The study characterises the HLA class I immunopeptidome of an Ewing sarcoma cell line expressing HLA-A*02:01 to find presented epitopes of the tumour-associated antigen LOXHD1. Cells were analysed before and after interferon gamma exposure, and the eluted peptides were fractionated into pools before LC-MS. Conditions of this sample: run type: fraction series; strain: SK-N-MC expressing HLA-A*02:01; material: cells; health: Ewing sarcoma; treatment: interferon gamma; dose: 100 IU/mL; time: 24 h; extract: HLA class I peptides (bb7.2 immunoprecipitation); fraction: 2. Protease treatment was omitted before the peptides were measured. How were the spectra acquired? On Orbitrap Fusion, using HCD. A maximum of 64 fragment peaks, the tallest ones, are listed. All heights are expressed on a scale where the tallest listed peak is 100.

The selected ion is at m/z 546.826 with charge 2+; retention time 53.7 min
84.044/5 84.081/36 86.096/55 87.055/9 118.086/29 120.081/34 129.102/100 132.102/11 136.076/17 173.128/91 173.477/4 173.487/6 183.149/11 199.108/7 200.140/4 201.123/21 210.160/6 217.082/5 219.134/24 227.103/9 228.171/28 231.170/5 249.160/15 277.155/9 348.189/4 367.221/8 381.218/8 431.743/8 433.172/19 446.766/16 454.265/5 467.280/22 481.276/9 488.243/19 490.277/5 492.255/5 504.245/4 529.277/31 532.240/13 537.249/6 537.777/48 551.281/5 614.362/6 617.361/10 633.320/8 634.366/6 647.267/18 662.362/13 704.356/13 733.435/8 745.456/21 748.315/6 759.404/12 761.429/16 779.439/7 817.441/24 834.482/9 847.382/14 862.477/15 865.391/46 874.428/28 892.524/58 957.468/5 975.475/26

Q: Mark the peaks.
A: y(1) +L 132.10, y(2) +V 231.17, y(5) +RTE 617.36, y(6) +K 745.46, y(7) +F 892.52, y(7)^2+ 446.77, b(2) +SL 201.12, b(3) +F 348.19, b(6) +KRT 733.44, b(6)^2+ 367.22, b(7) +E 862.48, b(7)^2+ 431.74, b(8)^2+ +V 481.28, a(2) 173.13, a(7) 834.48, imm(E-H2O) 84.04, imm(K-NH3) 84.08, imm(L/I) 86.10, imm(F) 120.08

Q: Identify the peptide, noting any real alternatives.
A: SLFKRTEVL
Confidence: 99%

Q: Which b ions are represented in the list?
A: b2, b3, b6, b7 and b8.